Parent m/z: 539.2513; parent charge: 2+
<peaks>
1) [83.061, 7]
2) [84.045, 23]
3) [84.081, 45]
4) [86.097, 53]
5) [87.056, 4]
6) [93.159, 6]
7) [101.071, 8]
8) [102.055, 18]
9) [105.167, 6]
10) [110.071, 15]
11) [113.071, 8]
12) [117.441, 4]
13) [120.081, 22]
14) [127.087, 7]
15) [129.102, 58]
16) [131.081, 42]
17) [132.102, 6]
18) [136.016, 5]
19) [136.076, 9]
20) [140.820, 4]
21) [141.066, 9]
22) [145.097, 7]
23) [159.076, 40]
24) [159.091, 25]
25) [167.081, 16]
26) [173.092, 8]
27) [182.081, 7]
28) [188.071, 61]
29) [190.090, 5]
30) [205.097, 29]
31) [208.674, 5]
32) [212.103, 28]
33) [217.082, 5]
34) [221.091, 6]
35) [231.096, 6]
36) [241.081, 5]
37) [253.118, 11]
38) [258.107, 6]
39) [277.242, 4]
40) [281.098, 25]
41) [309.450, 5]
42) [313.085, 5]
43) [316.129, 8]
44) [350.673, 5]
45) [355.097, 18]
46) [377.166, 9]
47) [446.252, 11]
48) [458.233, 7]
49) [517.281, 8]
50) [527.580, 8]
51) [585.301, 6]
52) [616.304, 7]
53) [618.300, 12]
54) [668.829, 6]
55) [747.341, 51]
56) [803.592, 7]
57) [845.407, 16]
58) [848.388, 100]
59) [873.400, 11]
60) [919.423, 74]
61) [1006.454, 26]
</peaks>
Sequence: ASATERQEW 99%
Mods: none
Formula: C45H68N14O17
Monoisotopic mass: 1076.4887 Da
Backbone bonds with an ion: 7 of 8
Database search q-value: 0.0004
Taxon: Homo sapiens
Residues whose order the peaks leave open: Q7-E8
Peaks accounted for: immonium E-H2O 84.045, immonium Q 101.071, immonium E 102.055, a2 131.081, b2-H2O 141.066, internal-AT-CO 145.097, b2 159.076, immonium W 159.091, internal-AT 173.092, y1 205.097, b3-H2O 212.103, internal-TE 231.096, internal-QE 258.107, y2-H2O 316.129, internal-ATER 458.233, b6 616.304, y4 618.300, y5 747.341, a8 845.407, y6 848.388, b8 873.400, y7 919.423, y8 1006.454

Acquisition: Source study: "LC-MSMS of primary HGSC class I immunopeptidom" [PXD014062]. The sample comes from Homo sapiens. The peptides under study were measured in the absence of a protease digestion step. The data come from Q Exactive HF.